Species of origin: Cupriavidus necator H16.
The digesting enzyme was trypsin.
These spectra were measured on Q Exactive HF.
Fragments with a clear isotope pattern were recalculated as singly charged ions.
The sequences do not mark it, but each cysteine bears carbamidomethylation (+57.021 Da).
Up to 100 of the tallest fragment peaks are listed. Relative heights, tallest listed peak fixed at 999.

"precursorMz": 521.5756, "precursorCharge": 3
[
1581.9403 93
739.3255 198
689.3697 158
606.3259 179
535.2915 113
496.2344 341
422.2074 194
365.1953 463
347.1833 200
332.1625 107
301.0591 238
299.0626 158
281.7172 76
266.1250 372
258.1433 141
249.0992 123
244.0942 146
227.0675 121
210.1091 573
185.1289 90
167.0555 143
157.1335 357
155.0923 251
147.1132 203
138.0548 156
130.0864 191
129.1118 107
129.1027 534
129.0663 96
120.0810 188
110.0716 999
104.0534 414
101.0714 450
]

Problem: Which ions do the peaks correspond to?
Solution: 147.11 y1 | 422.21 y3 | 535.29 y4 | 606.33 y5 | 266.13 b2 | 365.20 b3 | 496.23 b4 | 739.33 b6 | 129.10 y1-18 | 130.09 y1-17 | 258.14 y2-17 | 689.37 y6-64 | 249.10 b2-17 | 347.18 b3-18 | 157.13 int AI-28 | 185.13 int AI | 244.09 int QD | 332.16 int M(+15.99)AI | 101.07 immonium Q | 104.05 immonium M | 110.07 immonium H

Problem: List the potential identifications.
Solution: HQVMQDAM(+15.99)AIM(+15.99)QK (0.99)

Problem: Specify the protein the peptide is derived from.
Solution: Uncharacterized protein (H16_A1984, Q0KA86), residues 90 to 102.

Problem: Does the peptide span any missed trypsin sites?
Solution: There are none.